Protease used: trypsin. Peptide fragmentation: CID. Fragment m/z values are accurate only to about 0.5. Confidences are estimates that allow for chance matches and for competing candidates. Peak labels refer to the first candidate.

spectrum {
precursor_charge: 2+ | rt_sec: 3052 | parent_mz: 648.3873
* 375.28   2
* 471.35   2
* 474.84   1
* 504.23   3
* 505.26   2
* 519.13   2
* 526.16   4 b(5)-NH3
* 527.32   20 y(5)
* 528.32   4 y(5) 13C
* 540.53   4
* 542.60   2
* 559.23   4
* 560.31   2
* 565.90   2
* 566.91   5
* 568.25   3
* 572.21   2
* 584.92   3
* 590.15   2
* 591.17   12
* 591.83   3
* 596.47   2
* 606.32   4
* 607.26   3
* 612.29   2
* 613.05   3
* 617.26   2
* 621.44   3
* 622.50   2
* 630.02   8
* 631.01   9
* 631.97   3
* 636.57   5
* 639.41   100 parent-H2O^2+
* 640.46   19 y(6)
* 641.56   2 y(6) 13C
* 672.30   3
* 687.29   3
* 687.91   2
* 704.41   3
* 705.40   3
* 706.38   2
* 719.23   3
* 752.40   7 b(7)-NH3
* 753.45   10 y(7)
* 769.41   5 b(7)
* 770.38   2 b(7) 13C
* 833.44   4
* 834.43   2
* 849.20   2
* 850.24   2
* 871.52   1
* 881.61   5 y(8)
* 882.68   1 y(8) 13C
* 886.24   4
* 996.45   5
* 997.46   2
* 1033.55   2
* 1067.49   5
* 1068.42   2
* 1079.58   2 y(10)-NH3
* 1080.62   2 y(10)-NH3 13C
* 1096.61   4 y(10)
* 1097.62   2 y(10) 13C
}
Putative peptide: QASQQLLPLAVK (very high)
Mods: none; Precursor error: -0.6 ppm; Explained intensity: 56%; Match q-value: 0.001; Neutral mass: 1294.760 Da; Order not shown by the fragments: Q1-A2, S3-Q4, P8-K12